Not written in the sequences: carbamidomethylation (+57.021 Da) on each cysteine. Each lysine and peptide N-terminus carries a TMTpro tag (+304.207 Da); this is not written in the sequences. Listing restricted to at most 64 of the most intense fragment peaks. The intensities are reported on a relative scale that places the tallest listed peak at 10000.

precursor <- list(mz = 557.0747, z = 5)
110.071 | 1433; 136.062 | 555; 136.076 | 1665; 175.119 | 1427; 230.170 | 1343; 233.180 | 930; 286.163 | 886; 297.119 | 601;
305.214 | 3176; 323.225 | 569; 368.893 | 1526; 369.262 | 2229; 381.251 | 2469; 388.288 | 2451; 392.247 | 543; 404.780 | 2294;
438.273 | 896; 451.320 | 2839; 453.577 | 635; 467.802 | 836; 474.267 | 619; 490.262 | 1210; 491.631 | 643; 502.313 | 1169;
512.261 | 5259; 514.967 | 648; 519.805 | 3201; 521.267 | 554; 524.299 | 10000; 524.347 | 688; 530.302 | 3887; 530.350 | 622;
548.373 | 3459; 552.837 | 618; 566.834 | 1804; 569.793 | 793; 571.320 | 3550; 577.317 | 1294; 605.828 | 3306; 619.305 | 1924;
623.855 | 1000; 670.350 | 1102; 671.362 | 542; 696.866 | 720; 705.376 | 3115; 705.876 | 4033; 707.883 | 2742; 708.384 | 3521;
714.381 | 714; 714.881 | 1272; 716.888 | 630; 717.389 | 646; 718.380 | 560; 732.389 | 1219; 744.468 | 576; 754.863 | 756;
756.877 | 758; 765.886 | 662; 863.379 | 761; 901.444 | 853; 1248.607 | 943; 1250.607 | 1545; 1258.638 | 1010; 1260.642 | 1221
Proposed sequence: KAS[+79.9663]GS[+79.9663]ENEGDYNPGRK - firm, 99%
Modifications: phosphorylation on S3 and phosphorylation on S5
Molecular formula: C93[13C]21H186N26[15N]6O43P2
Calculated monoisotopic mass: 2780.3353 Da
Mass error: +0.6 ppm
Share of listed intensity explained: 25%
Cleavages seen: 9 of 15
From protein: DNA topoisomerase 2-beta (TOP2B, Q02880)
Residues the ladder does not order: S3-N7, P13-R15
Annotated peaks: y1 451.32; y4 2+ 381.25; y5 2+ 438.27; y6 2+ 519.81; y7 2+ 577.32; y8 2+ 605.83; y9 2+ 670.35; b1 2+ 369.26; b2 2+ 404.78; y4-NH3 744.47; b4-H3PO4 2+ 467.80; b10-H2O 2+ 863.38; immonium Y 136.08; intact tag 305.21

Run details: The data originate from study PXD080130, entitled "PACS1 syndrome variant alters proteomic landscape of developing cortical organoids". The sample derives from Homo sapiens. Experimental condition: material: cortical organoids. Enzymatic digestion was performed using trypsin. Note that the data were acquired on Orbitrap Fusion Lumos with HCD fragmentation.